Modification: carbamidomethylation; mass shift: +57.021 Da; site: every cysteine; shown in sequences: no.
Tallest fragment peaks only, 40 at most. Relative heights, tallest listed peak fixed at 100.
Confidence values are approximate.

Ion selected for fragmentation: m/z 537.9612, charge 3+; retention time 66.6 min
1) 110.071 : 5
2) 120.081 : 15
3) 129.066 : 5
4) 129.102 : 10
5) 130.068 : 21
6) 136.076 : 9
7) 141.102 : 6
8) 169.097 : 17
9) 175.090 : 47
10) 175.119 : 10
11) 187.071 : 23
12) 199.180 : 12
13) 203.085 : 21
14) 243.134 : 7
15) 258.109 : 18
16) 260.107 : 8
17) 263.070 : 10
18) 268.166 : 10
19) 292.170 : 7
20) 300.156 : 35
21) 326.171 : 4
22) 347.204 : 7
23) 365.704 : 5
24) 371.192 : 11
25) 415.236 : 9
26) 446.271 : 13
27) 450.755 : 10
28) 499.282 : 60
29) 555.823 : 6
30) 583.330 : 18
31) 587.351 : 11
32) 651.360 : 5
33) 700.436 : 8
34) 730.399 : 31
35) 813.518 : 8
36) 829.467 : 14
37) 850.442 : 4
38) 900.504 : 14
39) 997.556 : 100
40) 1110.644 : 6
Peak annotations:
* 175.119 = y1 +R
* 347.204 = y3 +TA
* 446.271 = y4 +V
* 583.330 = y5 +H
* 292.170 = y5 2+
* 730.399 = y6 +F
* 365.704 = y6 2+
* 829.467 = y7 +V
* 415.236 = y7 2+
* 900.504 = y8 +A
* 450.755 = y8 2+
* 997.556 = y9 +P
* 499.282 = y9 2+
* 1110.644 = y10 +L
* 555.823 = y10 2+
* 203.085 = b2 +MA
* 260.107 = b3 +G
* 175.090 = a2
* 129.066 = int. AG
* 141.102 = int. PA-CO
* 169.097 = int. PA
* 187.071 = int. GE
* 243.134 = int. EL
* 258.109 = int. AGE
* 268.166 = int. PAV
* 300.156 = int. GEL
* 371.192 = int. AGEL
* 651.360 = int. PAVFHV
* 110.071 = Imm-H
* 120.081 = Imm-F
Proposed sequence: MAGELLPAVFHVTAR
How sure: 99%
PTMs: none; Molecular formula: C73H118N20O19S; Calculated mass: 1610.8603 Da; Explained intensity: 85%; Cleavages seen: 11 of 14; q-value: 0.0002; Measured neutral mass: 1610.862 Da

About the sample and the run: The peptides come from proteins digested with trypsin. Run on Orbitrap Exploris 480, fragmented with HCD.